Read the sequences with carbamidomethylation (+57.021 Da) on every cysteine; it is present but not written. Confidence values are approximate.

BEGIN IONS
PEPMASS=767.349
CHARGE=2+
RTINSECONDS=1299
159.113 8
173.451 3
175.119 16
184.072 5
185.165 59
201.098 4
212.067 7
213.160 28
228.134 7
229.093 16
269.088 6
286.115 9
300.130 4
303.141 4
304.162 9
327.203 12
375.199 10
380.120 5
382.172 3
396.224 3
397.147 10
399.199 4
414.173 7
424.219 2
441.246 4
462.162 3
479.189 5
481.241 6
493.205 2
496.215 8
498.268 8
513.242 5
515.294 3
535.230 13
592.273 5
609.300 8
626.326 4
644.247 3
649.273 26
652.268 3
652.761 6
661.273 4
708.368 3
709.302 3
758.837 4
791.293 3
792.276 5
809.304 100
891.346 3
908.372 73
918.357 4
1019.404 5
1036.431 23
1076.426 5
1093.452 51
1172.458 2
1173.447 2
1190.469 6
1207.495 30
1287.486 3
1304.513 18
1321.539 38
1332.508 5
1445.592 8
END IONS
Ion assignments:
- y1+, 175.119
- y2+, 304.162
- y3+, 375.199
- y4+, 535.230
- y5+, 649.273
- y6+, 809.304
- y7+, 908.372
- y8+, 1036.431
- y9+, 1093.452
- y10+, 1207.495
- y11+, 1321.539
- y11++, 661.273
- b2+, 213.160
- b3+, 327.203
- b4+, 441.246
- b5+, 498.268
- b6+, 626.326
- y6-H2O+, 791.293
- y6-NH3+, 792.276
- y7-NH3+, 891.346
- y8-NH3+, 1019.404
- y9-NH3+, 1076.426
- y10-NH3+, 1190.469
- y11-NH3+, 1304.513
- y11-H2O++, 652.268
- y11-NH3++, 652.761
- y12-NH3++, 709.302
- b4-NH3+, 424.219
- b5-NH3+, 481.241
- b6-NH3+, 609.300
- b7-NH3+, 708.368
- a2+, 185.165
- parent-NH3++, 758.837
- internal NN-CO, 201.098
- internal IN, 228.134
- internal NN, 229.093
- internal NNG, 286.115
- internal NGQ, 300.130
- internal INNG, 399.199
- internal NNGQ, 414.173
Candidate: VINNGQVCNCAER (99%)
Modifications: only the fixed ones
Elemental formula: C59H100N22O22S2
Calculated monoisotopic mass: 1532.6824 Da
Share of listed intensity explained: 85%
Taxon: Sulfurospirillum multivorans
Neutral mass: 1532.683 Da
Residues whose order the peaks leave open: V1-I2

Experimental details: The study's record names Sulfurospirillum multivorans and Sulfurospirillum cavolei NBRC 109482. The sample: material: cells; extract: crude extract, short SDS gel cleanup. Cleaved with trypsin. The instrument was Orbitrap Fusion, and the fragmentation method was HCD.